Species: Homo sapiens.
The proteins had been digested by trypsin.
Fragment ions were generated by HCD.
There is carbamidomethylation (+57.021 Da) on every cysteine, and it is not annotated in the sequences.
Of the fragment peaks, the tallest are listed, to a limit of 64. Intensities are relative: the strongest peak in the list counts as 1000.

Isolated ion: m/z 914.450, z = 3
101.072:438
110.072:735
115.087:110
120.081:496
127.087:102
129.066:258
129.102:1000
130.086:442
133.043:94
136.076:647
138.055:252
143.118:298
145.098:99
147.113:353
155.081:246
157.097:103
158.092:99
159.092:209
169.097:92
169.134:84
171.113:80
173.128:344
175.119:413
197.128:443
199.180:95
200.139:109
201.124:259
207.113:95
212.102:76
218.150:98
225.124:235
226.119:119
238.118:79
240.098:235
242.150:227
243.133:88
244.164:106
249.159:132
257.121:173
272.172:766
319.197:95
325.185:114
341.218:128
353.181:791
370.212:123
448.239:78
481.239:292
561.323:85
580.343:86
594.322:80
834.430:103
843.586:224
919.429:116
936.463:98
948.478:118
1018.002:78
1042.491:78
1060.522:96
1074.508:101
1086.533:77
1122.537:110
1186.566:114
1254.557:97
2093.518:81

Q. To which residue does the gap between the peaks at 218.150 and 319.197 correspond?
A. The spacing comes out at 101.047. That corresponds to threonine (T), residue mass 101.048.

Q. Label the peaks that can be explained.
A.
ion	m/z
y1 +K	147.113
y2 +A	218.150
y3 +T	319.197
y4 +E	448.239
y5 +L	561.323
y7 +CL	834.430
y8 +N	948.478
b2 +[Gln->pyro-Glu]-QI	225.124
b3 +Q	353.181
b4 +Q	481.239
b5 +L	594.322
y1-H2O	129.102
y1-NH3	130.086
y2-H2O	200.139
y2-NH3	201.124
y19-NH3++	1122.537
y20-NH3++	1186.566
b2-H2O	207.113
a2	197.128
a3	325.185
imm. Q	101.072
imm. C(cam)	133.043

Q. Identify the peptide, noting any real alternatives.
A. [Gln->pyro-Glu]-QIQQLESNNRDLQDKNCLLETAK - 90%

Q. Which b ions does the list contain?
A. b2, b3, b4 and b5.

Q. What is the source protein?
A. Rho-associated protein kinase 2 (ROCK2, O75116), residues 591 to 613.